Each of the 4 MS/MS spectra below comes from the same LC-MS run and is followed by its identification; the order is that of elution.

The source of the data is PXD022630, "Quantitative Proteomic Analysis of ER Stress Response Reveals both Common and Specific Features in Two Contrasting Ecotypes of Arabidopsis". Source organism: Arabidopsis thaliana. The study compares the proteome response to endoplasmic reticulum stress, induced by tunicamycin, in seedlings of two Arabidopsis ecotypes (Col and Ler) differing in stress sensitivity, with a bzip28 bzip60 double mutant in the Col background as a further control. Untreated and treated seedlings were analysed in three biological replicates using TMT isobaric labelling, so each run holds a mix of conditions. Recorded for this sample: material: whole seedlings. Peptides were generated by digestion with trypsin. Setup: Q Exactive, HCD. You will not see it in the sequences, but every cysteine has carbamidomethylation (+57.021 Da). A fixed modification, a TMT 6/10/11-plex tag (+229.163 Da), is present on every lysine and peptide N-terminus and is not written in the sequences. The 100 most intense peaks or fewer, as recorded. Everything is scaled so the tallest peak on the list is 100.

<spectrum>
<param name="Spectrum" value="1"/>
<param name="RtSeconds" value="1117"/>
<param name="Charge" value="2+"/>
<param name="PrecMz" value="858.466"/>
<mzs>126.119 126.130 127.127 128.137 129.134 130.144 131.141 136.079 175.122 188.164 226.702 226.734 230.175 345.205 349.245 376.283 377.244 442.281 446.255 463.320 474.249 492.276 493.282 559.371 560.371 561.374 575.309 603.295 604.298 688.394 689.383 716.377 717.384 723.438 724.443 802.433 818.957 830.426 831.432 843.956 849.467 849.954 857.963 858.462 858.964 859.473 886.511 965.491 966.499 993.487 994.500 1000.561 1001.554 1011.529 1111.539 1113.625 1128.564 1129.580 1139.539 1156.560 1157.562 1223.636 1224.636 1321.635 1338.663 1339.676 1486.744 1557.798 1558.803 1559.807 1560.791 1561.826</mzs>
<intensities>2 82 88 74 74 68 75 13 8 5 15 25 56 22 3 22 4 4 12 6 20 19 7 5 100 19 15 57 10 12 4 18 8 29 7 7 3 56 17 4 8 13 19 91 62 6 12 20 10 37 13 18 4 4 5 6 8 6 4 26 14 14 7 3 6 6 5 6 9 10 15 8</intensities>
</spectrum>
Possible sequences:
* DEEINYYPSK | 0.99
Elemental formula: C72[13C]8H120N14[15N]2O25 | Calculated monoisotopic mass: 1714.8820 Da | Explained intensity: 85%
Fragment ions: 376.283 y(1); 463.320 y(2); 560.371 y(3); 723.438 y(4); 886.511 y(5); 1000.561 y(6); 1113.625 y(7); 345.205 b(1); 474.249 b(2); 603.295 b(3); 716.377 b(4); 830.426 b(5); 993.487 b(6); 1156.560 b(7); 1139.539 b(7)-NH3; 446.255 a(2); 688.394 a(4); 802.433 a(5); 965.491 a(6); 1128.564 a(7); 849.467 precursor-H2O²⁺; 849.954 precursor-NH3²⁺; 858.462 precursor²⁺; 136.079 Imm-Y; 230.175 whole tag; 126.119 reporter ion; 126.130 reporter ion; 127.127 reporter ion; 128.137 reporter ion; 129.134 reporter ion; 130.144 reporter ion; 131.141 reporter ion; 561.374 y(3) M+1; 604.298 b(3) M+1; 717.384 b(4) M+1; 724.443 y(4) M+1; 831.432 b(5) M+1; 858.964 precursor²⁺ M+1; 859.473 precursor²⁺ M+2; 966.499 a(6) M+1; 994.500 b(6) M+1; 1001.554 y(6) M+1; 1129.580 a(7) M+1; 1157.562 b(7) M+1

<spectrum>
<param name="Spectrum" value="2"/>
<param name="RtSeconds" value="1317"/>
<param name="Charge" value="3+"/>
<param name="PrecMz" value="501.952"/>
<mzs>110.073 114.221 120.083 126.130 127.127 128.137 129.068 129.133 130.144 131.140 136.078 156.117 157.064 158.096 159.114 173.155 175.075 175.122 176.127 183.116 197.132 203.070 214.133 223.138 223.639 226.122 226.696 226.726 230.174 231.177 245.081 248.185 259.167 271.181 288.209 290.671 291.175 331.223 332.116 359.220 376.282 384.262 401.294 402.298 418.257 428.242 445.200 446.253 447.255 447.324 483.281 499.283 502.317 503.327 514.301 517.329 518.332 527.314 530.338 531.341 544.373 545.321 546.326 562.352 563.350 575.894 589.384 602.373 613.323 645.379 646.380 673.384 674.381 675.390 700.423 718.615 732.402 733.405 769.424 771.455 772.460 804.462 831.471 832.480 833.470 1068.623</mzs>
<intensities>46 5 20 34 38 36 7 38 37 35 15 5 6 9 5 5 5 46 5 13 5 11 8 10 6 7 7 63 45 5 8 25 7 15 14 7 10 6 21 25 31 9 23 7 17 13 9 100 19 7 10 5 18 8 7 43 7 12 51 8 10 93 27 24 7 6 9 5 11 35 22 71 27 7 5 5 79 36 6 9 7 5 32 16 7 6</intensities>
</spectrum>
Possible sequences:
* ESVQVSDEILR | 0.99
Elemental formula: C61[13C]4H111N16[15N]O23 | Calculated monoisotopic mass: 1502.8143 Da | Explained intensity: 71%
Fragment ions: 175.122 y(1); 288.209 y(2); 401.294 y(3); 530.338 y(4); 732.402 y(6); 831.471 y(7); 359.220 b(1); 446.253 b(2); 545.321 b(3); 673.384 b(4); 158.096 y(1)-NH3; 271.181 y(2)-NH3; 428.242 b(2)-H2O; 527.314 b(3)-H2O; 331.223 a(1); 418.257 a(2); 517.329 a(3); 645.379 a(4); 175.075 int. SD-CO; 203.070 int. SD; 245.081 int. DE; 332.116 int. SDE; 445.200 int. SDEI; 230.174 whole tag; 126.130 reporter ion; 127.127 reporter ion; 128.137 reporter ion; 129.133 reporter ion; 130.144 reporter ion; 131.140 reporter ion; 176.127 y(1) M+1; 231.177 whole tag M+1; 402.298 y(3) M+1; 447.255 b(2) M+1; 518.332 a(3) M+1; 531.341 y(4) M+1; 546.326 b(3) M+1; 646.380 a(4) M+1; 674.381 b(4) M+1; 675.390 b(4) M+2; 733.405 y(6) M+1; 832.480 y(7) M+1; 833.470 y(7) M+2

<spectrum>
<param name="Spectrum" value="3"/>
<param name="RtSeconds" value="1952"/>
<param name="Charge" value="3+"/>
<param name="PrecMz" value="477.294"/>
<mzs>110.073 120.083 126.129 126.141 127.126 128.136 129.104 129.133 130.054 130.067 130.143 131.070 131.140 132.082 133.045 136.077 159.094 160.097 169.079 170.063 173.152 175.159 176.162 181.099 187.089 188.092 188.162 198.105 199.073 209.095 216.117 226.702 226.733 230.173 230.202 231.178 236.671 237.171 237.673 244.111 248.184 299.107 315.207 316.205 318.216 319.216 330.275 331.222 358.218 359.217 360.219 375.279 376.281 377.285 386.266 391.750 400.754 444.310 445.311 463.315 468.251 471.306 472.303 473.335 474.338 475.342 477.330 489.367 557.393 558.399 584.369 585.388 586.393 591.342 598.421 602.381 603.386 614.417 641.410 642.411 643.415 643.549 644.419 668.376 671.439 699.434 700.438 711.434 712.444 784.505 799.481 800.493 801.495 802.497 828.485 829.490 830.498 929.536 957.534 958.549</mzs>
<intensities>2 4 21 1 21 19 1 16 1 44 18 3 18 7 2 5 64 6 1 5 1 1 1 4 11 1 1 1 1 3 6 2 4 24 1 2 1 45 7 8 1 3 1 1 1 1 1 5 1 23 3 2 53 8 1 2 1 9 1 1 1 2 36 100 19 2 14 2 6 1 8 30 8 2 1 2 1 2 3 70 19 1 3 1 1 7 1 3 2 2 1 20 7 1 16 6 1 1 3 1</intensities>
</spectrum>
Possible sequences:
* ELLGWEPK | 0.99
Elemental formula: C62[13C]8H110N12[15N]2O17 | Calculated monoisotopic mass: 1428.8382 Da | Explained intensity: 81%
Fragment ions: 376.281 y(1); 473.335 y(2); 237.171 y(2)²⁺; 602.381 y(3); 359.217 b(1); 472.303 b(2); 585.388 b(3); 642.411 b(4); 828.485 b(5); 957.534 b(6); 584.369 y(3)-H2O; 331.222 a(1); 444.310 a(2); 557.393 a(3); 614.417 a(4); 800.493 a(5); 929.536 a(6); 216.117 int. GW-CO; 244.111 int. GW; 159.094 Imm-W; 230.173 whole tag; 126.129 reporter ion; 127.126 reporter ion; 128.136 reporter ion; 129.133 reporter ion; 130.143 reporter ion; 131.140 reporter ion; 160.097 Imm-W M+1; 231.178 whole tag M+1; 237.673 y(2)²⁺ M+1; 360.219 b(1) M+1; 377.285 y(1) M+1; 445.311 a(2) M+1; 474.338 y(2) M+1; 475.342 y(2) M+2; 558.399 a(3) M+1; 586.393 b(3) M+1; 603.386 y(3) M+1; 643.415 b(4) M+1; 644.419 b(4) M+2; 801.495 a(5) M+1; 802.497 a(5) M+2; 829.490 b(5) M+1; 830.498 b(5) M+2; 958.549 b(6) M+1

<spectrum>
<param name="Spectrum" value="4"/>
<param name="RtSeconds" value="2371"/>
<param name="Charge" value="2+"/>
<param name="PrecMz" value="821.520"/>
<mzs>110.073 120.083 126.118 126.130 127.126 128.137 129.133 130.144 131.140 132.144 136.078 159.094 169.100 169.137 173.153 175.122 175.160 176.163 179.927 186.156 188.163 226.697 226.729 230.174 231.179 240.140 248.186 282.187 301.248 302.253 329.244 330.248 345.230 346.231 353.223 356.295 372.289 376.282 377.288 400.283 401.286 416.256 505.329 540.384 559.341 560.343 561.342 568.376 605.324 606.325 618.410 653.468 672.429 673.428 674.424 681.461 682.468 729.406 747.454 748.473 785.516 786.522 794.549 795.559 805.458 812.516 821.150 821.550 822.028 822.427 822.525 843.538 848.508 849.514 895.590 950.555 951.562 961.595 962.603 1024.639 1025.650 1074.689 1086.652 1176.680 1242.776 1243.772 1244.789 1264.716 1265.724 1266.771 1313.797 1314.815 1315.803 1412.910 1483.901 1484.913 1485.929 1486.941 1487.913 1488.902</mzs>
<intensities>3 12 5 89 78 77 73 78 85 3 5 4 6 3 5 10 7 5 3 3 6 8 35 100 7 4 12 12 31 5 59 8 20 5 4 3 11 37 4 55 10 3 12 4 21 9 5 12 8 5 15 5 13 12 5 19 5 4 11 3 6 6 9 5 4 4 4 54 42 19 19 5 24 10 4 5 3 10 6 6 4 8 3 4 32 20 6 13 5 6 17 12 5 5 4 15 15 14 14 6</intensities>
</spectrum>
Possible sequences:
* VAPALITELEK | 0.99
Elemental formula: C70[13C]8H134N14[15N]2O21 | Calculated monoisotopic mass: 1641.0119 Da | Explained intensity: 69%
Fragment ions: 376.282 y(1); 505.329 y(2); 618.410 y(3); 747.454 y(4); 848.508 y(5); 961.595 y(6); 1074.689 y(7); 1242.776 y(9); 1313.797 y(10); 329.244 b(1); 400.283 b(2); 568.376 b(4); 681.461 b(5); 794.549 b(6); 895.590 b(7); 1024.639 b(8); 1266.771 b(10); 301.248 a(1); 372.289 a(2); 540.384 a(4); 653.468 a(5); 812.516 precursor-H2O²⁺; 169.100 int. AP; 240.140 int. APA; 282.187 int. PAL; 353.223 int. APAL; 230.174 whole tag; 126.118 reporter ion; 126.130 reporter ion; 127.126 reporter ion; 128.137 reporter ion; 129.133 reporter ion; 130.144 reporter ion; 131.140 reporter ion; 132.144 reporter ion M+1; 231.179 whole tag M+1; 302.253 a(1) M+1; 330.248 b(1) M+1; 377.288 y(1) M+1; 401.286 b(2) M+1; 682.468 b(5) M+1; 795.559 b(6) M+1; 849.514 y(5) M+1; 962.603 y(6) M+1; 1025.650 b(8) M+1; 1243.772 y(9) M+1; 1244.789 y(9) M+2; 1314.815 y(10) M+1; 1315.803 y(10) M+2